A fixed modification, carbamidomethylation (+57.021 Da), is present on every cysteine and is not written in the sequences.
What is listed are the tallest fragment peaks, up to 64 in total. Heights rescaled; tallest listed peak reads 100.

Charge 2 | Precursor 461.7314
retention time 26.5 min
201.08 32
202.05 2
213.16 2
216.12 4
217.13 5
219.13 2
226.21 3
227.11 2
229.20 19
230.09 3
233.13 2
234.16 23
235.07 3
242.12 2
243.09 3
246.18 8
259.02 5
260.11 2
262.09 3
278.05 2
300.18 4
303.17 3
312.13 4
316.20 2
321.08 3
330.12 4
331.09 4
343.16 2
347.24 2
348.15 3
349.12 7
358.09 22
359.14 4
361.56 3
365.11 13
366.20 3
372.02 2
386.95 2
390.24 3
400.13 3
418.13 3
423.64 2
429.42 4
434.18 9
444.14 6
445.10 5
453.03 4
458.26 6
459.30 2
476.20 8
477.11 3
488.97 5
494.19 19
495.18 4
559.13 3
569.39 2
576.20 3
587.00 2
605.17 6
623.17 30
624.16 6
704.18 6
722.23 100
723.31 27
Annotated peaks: y2 +SK at 234.16, y3 +M at 365.11, y4 +E at 494.19, y5 +E at 623.17, y6 +V at 722.23, b2 +SI at 201.08, b3 +V at 300.18, y2-H2O at 216.12, y2-NH3 at 217.13, y3-NH3 at 348.15, y4-H2O at 476.20, y3 M+1 at 366.20, y4 M+1 at 495.18, y5 M+1 at 624.16, y6 M+1 at 723.31
Leading candidate: SIVEEMSK
Match probability: 99%
Modifications: none
Monoisotopic mass: 921.4477 Da
Precursor error: +0.6 ppm
Cleavages seen: 5 of 7
Source protein: Septation ring formation regulator EzrA (ezrA, O34894)
Species: Bacillus subtilis
Observed mass: 921.448 Da

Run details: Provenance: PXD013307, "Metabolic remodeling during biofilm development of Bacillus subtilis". Sample: Bacillus subtilis subsp. subtilis NCIB 3610 = ATCC 6051 = DSM 10. Cleavage enzyme: trypsin. MS2 fragmentation method: HCD. Expect fragment mass errors of up to 0.5 m/z.